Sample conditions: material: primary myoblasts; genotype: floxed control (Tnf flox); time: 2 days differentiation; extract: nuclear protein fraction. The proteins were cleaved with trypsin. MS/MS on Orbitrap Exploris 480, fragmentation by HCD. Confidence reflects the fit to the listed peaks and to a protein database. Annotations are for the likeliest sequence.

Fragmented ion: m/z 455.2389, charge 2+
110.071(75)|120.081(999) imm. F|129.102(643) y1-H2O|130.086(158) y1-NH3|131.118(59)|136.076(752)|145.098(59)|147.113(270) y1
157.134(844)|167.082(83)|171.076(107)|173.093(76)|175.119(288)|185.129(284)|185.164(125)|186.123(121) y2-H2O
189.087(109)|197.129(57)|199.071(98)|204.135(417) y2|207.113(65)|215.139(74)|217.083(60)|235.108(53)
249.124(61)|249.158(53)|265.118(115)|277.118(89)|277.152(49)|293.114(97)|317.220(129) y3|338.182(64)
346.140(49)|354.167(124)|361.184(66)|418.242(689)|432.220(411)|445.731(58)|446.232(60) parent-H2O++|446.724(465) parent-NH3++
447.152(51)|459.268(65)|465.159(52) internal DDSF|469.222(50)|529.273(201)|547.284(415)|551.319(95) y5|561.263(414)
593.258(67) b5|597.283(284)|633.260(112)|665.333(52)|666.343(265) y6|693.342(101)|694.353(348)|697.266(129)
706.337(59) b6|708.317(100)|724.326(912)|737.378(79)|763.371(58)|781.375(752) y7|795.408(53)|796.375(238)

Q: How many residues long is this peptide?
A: Peptide length = 8 residues.

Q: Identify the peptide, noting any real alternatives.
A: KDDSFLGK
Conf.: 0.99
Likely interfering peptide: ALYEAGER/2 at m/z 454.73, with y1 175.12, b2 185.13, y3 361.18, y4 432.22, y5 561.26, y6 724.33